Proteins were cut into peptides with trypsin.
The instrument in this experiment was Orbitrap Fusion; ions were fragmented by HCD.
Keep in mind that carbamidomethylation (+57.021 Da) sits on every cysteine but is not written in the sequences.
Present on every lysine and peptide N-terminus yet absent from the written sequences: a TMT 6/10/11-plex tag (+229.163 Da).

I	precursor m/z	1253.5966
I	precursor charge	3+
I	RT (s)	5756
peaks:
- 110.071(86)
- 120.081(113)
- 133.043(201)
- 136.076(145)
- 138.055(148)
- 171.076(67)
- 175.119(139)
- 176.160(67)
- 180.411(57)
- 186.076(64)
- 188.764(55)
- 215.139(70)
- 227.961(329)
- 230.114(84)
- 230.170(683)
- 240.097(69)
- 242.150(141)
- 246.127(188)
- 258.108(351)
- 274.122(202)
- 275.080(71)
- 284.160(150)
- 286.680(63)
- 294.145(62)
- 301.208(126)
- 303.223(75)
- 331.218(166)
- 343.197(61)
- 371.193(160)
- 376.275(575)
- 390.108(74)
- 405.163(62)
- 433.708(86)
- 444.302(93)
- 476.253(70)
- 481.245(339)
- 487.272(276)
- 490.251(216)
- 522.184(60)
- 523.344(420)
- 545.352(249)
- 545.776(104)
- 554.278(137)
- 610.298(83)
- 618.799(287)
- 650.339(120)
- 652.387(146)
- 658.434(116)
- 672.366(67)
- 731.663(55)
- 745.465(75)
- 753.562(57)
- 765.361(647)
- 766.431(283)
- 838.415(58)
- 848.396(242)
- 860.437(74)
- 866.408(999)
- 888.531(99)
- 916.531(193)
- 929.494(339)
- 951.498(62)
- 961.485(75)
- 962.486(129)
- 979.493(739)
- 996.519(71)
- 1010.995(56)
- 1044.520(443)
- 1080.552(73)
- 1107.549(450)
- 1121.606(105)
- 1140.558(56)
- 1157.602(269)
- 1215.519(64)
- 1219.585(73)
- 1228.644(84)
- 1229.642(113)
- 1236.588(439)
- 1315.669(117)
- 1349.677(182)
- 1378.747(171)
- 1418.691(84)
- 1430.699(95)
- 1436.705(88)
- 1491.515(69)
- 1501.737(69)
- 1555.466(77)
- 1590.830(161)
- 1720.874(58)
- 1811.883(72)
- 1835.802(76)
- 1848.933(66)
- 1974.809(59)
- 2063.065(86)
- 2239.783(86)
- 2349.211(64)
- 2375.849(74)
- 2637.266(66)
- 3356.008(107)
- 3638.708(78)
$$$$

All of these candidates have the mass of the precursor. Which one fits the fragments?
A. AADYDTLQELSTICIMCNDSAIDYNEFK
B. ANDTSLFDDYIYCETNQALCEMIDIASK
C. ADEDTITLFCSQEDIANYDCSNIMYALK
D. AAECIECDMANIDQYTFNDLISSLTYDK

Result: A, AADYDTLQELSTICIMCNDSAIDYNEFK. How many b and y ions match? 21 for A, 2 for B, 2 for C and 2 for D.

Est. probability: 99%
Identified fragments: b6 (866.408) | b7 (979.493) | intact tag (230.170) | b5 (765.361) | y1 (376.275) | b8 (1107.549) | y6 (1044.520) | b9 (1236.588) | y2 (523.344) | int QE (258.108) | y5 (929.494) | y4 (766.431) | b3 (487.272) | y7 (1157.602) | b6-H2O (848.396) | int IC (274.122) | imm. C(cam) (133.043) | int IC-CO (246.127) | b10 (1349.677) | int LQE (371.193) | y3 (652.387) | imm. Y (136.076) | int LQ (242.150) | b1 (301.208) | b4 (650.339) | y9 (1315.669) | y8 13C (1229.642) | imm. F (120.081) | y10 (1430.699) | b11 (1436.705) | b11-H2O (1418.691) | y8 (1228.644) | int QE-CO (230.114) | y13 (1835.802) | b7-H2O (961.485) | int CND (390.108) | int CN (275.080) | int TL (215.139) | int QE-H2O (240.097) | int CIM (405.163) | a7 (951.498) | int TLQ (343.197) | int DYNE (522.184) | a6 (838.415)